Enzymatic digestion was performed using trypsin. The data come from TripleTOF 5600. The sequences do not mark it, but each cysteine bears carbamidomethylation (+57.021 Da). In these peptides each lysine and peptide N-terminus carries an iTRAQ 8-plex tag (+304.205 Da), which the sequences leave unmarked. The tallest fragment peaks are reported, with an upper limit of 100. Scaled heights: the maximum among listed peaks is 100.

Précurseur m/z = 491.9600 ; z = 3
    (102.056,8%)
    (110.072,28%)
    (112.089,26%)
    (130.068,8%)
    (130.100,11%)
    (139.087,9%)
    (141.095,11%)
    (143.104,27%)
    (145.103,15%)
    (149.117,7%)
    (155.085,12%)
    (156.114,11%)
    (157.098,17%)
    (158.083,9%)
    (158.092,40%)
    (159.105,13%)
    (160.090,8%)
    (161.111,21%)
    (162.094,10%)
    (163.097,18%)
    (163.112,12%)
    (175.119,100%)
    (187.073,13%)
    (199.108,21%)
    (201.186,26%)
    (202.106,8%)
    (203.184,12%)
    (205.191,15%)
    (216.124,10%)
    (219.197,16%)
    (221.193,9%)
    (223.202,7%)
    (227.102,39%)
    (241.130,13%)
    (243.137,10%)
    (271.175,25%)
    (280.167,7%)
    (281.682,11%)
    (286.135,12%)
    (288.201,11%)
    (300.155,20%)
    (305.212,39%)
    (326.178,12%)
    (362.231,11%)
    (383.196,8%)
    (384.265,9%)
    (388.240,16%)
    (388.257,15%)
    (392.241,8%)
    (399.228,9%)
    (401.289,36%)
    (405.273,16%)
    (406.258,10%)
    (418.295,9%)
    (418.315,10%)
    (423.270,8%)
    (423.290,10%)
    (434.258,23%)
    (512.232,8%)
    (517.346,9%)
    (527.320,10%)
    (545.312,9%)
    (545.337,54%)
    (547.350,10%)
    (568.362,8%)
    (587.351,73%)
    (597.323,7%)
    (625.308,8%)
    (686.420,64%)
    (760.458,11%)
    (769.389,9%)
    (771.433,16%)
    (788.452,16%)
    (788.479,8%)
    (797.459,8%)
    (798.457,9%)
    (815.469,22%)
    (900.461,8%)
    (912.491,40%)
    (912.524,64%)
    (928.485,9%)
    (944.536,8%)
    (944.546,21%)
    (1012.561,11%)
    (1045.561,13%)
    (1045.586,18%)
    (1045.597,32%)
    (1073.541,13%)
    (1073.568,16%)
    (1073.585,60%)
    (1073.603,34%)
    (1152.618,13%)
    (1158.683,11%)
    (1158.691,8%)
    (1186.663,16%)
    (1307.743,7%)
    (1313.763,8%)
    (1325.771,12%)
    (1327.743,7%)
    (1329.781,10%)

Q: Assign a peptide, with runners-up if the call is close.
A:
1. TRPEVGELLR (99%)

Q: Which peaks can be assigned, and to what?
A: 102.056 = E immonium | 158.092 = y_1-NH3 | 175.119 = y_1 | 271.175 = y_2-NH3 | 281.682 = b_2²⁺ | 288.201 = y_2 | 300.155 = int. GEL | 305.212 = intact tag | 384.265 = y_3-NH3 | 399.228 = y_7-H2O²⁺ | 401.289 = y_3 | 406.258 = b_1 | 512.232 = int. PEVGE | 545.337 = b_2-NH3 | 587.351 = y_5 | 686.420 = y_6 | 760.458 = a_4 | 771.433 = b_4-NH3 | 788.452 = b_4 | 797.459 = y_7-H2O | 815.469 = y_7 | 912.524 = y_8 | 944.546 = b_6 | 1045.597 = a_7 | 1073.585 = b_7 | 1158.683 = a_8 | 1186.663 = b_8

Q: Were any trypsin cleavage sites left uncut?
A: No missed sites.

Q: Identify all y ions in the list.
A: y1, y2, y3, y5, y6, y7 and y8.

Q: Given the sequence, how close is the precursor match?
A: The theoretical value, m/z 491.9612, yields a relative error of -2.4 ppm.